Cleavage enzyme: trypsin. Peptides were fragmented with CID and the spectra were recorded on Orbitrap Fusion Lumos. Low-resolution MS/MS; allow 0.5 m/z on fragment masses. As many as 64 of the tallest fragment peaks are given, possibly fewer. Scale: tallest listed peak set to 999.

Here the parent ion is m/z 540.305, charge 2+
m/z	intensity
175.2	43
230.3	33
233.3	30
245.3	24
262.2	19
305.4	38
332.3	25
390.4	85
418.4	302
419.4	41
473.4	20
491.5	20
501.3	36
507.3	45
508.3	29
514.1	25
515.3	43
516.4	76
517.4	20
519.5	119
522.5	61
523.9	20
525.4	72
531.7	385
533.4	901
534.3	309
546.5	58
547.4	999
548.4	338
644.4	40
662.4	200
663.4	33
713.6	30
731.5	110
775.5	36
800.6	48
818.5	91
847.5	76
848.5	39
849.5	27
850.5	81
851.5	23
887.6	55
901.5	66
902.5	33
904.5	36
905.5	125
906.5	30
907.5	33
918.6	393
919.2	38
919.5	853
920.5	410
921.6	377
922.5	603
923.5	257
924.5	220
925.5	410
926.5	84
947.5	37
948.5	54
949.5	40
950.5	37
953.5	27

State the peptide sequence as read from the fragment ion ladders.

The neutral mass calculated from the precursor m/z 540.305 and charge 2+ is 1078.595 Da.

Reading from the C-terminal end, the y series starts at water plus a proton (19.018):
y1 175.2: +156.2 = R
y2 262.2: +87.0 = S
y? 533.4: +271.2 = a gap, perhaps D + R
y? 662.4: +129.0 = E
From: last y ion; to: whole peptide (MH+); difference: 417.2 = L/I with the terminal +304.21

Series: b; read from: N-terminus; start: a proton (1.007):
b1 418.4: +417.4 = L/I with the terminal +304.21
b2 547.4: +129.0 = E
b4 731.5: +184.1 = a gap, perhaps A + L/I, or P + S
b5 818.5: +87.0 = S
b6 905.5: +87.0 = S
Last b -> MH+ - H2O (whole peptide): 156.1 = R

Sequence with mass gaps: [TMTpro]-LE<184.1>SSR. Read L as L or I.

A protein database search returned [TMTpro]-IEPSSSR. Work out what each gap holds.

The gap of 184.1 is PS, calculated 184.085.
The whole peptide comes to 1078.594 Da, against 1078.595 measured.

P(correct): 99%
Interpreted peaks:
y1	175.2
y2-NH3	245.3
y2	262.2
a1	390.4
b1	418.4
b1 iso1	419.4
y5-H2O	515.3
y5-NH3	516.4
y5-NH3 iso1	517.4
a2	519.5
p-H2O++	531.7
y5	533.4
y5 iso1	534.3
b2	547.4
b2 iso1	548.4
y6	662.4
y6 iso1	663.4
b4-H2O	713.6
b4	731.5
b5-H2O	800.6
b5	818.5
b6-H2O	887.6
b6	905.5
b6 iso1	906.5